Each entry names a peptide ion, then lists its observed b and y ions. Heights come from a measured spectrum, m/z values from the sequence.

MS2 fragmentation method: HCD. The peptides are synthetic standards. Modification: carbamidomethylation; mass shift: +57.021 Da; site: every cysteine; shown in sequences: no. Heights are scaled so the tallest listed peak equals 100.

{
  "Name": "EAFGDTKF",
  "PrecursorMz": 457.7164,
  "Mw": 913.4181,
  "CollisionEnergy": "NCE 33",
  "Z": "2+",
  "mz": [166.086, 201.087, 294.181, 357.676, 395.229, 510.256, 567.277, 714.346, 785.383],
  "abundance": [30, 23, 40, 16, 51, 19, 100, 30, 4],
  "ion": ["y1+", "b2+", "y2+", "y6++", "y3+", "y4+", "y5+", "y6+", "y7+"]
}

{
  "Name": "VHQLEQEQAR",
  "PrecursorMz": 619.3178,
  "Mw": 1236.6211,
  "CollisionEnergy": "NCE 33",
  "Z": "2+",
  "mz": [175.119, 237.135, 246.156, 365.193, 374.215, 478.277, 501.254, 503.257, 569.784, 607.320, 631.316, 760.358, 873.442, 992.480, 1001.501],
  "abundance": [8, 100, 3, 38, 8, 6, 2, 7, 68, 3, 14, 29, 53, 2, 96],
  "ion": ["y1+", "b2+", "y2+", "b3+", "y3+", "b4+", "y8++", "y4+", "y9++", "b5+", "y5+", "y6+", "y7+", "b8+", "y8+"]
}

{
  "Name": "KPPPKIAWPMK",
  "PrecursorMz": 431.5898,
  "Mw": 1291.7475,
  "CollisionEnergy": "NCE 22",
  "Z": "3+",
  "mz": [147.113, 226.155, 274.681, 278.153, 323.208, 331.223, 366.742, 373.207, 375.206, 420.261, 459.782, 485.781, 508.308, 534.307, 548.355, 561.285, 573.828, 582.834, 632.323, 745.407, 970.554],
  "abundance": [7, 8, 2, 1, 6, 5, 2, 10, 12, 5, 3, 5, 2, 46, 11, 9, 9, 100, 17, 6, 3],
  "ion": ["y1+", "b2+", "b5++", "y2+", "b3+", "b6++", "b7++", "y6++", "y3+", "b4+", "b8++", "y8++", "b9++", "y9++", "b5+", "y4+", "b10++", "y10++", "y5+", "y6+", "y8+"]
}

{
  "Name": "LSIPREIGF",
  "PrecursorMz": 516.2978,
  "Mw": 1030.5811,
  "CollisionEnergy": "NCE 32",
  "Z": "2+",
  "mz": [166.086, 201.123, 223.108, 359.698, 416.240, 621.336, 696.404, 718.388, 809.488, 831.472, 866.509, 918.504],
  "abundance": [10, 12, 6, 4, 2, 2, 4, 100, 4, 16, 6, 22],
  "ion": ["y1+", "b2+", "y2+", "y6++", "y7++", "y5+", "b6+", "y6+", "b7+", "y7+", "b8+", "y8+"]
}

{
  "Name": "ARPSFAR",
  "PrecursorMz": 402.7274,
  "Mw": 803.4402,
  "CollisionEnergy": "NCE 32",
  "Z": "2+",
  "mz": [175.119, 228.146, 246.156, 289.158, 367.209, 393.224, 412.230, 480.257, 559.299, 577.309, 630.336],
  "abundance": [31, 23, 2, 27, 4, 5, 6, 11, 20, 100, 13],
  "ion": ["y1+", "b2+", "y2+", "y5++", "y6++", "y3+", "b4+", "y4+", "b5+", "y5+", "b6+"]
}

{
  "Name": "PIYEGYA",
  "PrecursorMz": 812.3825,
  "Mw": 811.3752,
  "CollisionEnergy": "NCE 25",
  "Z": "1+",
  "mz": [211.144, 310.140, 374.207, 439.182, 503.250, 560.271, 602.246, 715.330, 723.335],
  "abundance": [21, 12, 32, 8, 67, 44, 39, 5, 100],
  "ion": ["b2+", "y3+", "b3+", "y4+", "b4+", "b5+", "y5+", "y6+", "b6+"]
}

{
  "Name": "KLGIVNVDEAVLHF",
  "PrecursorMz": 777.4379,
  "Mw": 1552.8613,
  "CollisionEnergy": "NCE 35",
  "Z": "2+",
  "mz": [166.086, 242.186, 299.208, 303.145, 412.292, 416.229, 484.774, 511.360, 515.298, 520.293, 586.335, 625.403, 694.898, 715.377, 724.472, 830.404, 839.499, 929.473, 968.541, 1039.578, 1043.516, 1138.647, 1142.584, 1251.731, 1312.690],
  "abundance": [2, 7, 5, 100, 9, 24, 2, 9, 6, 2, 5, 3, 3, 4, 5, 6, 5, 3, 4, 13, 7, 13, 7, 11, 5],
  "ion": ["y1+", "b2+", "b3+", "y2+", "b4+", "y3+", "b9++", "b5+", "y4+", "b10++", "y5+", "b6+", "b13++", "y6+", "b7+", "y7+", "b8+", "y8+", "b9+", "b10+", "y9+", "b11+", "y10+", "b12+", "y12+"]
}

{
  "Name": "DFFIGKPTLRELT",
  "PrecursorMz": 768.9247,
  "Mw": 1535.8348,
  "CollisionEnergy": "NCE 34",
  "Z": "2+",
  "mz": [263.103, 410.171, 415.243, 479.290, 507.801, 518.293, 523.255, 564.343, 588.332, 631.377, 637.877, 652.854, 709.396, 711.411, 732.425, 829.478, 957.573, 1014.594, 1127.678, 1274.747],
  "abundance": [100, 49, 5, 3, 3, 3, 2, 5, 1, 2, 4, 2, 1, 2, 3, 79, 8, 54, 15, 4],
  "ion": ["b2+", "b3+", "y7++", "y8++", "y9++", "y4+", "b4+", "y10++", "b10++", "y5+", "y11++", "b11++", "b12++", "y12++", "y6+", "y7+", "y8+", "y9+", "y10+", "y11+"]
}

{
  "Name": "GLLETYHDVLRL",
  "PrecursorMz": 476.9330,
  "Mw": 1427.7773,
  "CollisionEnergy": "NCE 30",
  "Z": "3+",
  "mz": [132.102, 171.113, 284.197, 288.203, 376.724, 401.287, 458.256, 500.355, 508.780, 573.301, 615.382, 629.843, 752.441, 915.505, 1016.552, 1145.595],
  "abundance": [28, 26, 5, 5, 48, 6, 23, 15, 52, 69, 39, 100, 36, 14, 14, 3],
  "ion": ["y1+", "b2+", "b3+", "y2+", "y6++", "y3+", "y7++", "y4+", "y8++", "y9++", "y5+", "y10++", "y6+", "y7+", "y8+", "y9+"]
}

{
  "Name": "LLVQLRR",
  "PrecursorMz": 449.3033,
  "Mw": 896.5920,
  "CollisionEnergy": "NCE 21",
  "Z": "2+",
  "mz": [175.119, 227.175, 286.685, 326.244, 331.220, 336.219, 392.761, 444.304, 454.302, 567.386, 572.363, 671.431, 723.488],
  "abundance": [100, 77, 7, 10, 10, 44, 33, 11, 10, 6, 29, 18, 99],
  "ion": ["y1+", "b2+", "y4++", "b3+", "y2+", "y5++", "y6++", "y3+", "b4+", "b5+", "y4+", "y5+", "b6+"]
}

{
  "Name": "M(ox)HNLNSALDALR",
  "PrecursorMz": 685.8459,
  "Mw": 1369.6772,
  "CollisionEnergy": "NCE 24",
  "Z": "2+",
  "mz": [175.119, 285.102, 359.240, 399.145, 512.229, 612.328, 745.420, 859.463, 972.547, 1086.590],
  "abundance": [14, 100, 43, 29, 29, 29, 29, 43, 29, 71],
  "ion": ["y1+", "b2+", "y3+", "b3+", "b4+", "y11++", "y7+", "y8+", "y9+", "y10+"]
}

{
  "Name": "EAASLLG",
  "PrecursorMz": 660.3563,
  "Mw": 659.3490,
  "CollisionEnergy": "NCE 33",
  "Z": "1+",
  "mz": [189.123, 201.087, 272.124, 302.207, 359.156, 472.240, 585.324],
  "abundance": [64, 82, 75, 11, 91, 100, 16],
  "ion": ["y2+", "b2+", "b3+", "y3+", "b4+", "b5+", "b6+"]
}